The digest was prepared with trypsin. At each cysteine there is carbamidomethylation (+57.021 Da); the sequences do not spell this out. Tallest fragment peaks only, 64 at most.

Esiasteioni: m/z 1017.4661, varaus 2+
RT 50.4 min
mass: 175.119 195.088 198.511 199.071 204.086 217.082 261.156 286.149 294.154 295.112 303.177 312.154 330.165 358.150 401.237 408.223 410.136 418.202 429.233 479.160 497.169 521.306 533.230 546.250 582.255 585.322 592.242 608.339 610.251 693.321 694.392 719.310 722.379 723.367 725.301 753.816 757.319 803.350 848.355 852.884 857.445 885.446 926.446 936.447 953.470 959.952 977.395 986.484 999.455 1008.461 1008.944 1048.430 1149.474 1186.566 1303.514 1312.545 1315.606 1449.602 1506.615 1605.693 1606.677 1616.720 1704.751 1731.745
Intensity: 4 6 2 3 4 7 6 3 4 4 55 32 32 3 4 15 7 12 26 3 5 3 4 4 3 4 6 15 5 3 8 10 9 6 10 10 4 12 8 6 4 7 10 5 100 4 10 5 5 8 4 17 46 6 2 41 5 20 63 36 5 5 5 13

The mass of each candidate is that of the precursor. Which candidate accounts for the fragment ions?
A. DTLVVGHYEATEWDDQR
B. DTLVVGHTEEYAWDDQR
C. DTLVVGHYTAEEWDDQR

Option C: DTLVVGHYTAEEWDDQR.

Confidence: 99%
Labelled peaks:
175.119  y1+
303.177  y2+
418.202  y3+
533.230  y4+
719.310  y5+
848.355  y6+
977.395  y7+
1048.430  y8+
1149.474  y9+
1312.545  y10+
1449.602  y11+
725.301  y11++
1506.615  y12+
753.816  y12++
1605.693  y13+
803.350  y13++
1704.751  y14+
852.884  y14++
959.952  y16++
217.082  b2+
330.165  b3+
429.233  b4+
585.322  b6+
722.379  b7+
885.446  b8+
986.484  b9+
1186.566  b11+
1315.606  b12+
1616.720  b14+
1731.745  b15+
286.149  y2-NH3+
199.071  b2-H2O+
312.154  b3-H2O+
401.237  a4+
694.392  a7+
857.445  a8+
1008.461  precursor-H2O++
1008.944  precursor-NH3++
195.088  internal GH
294.154  internal VGH
358.150  internal GHY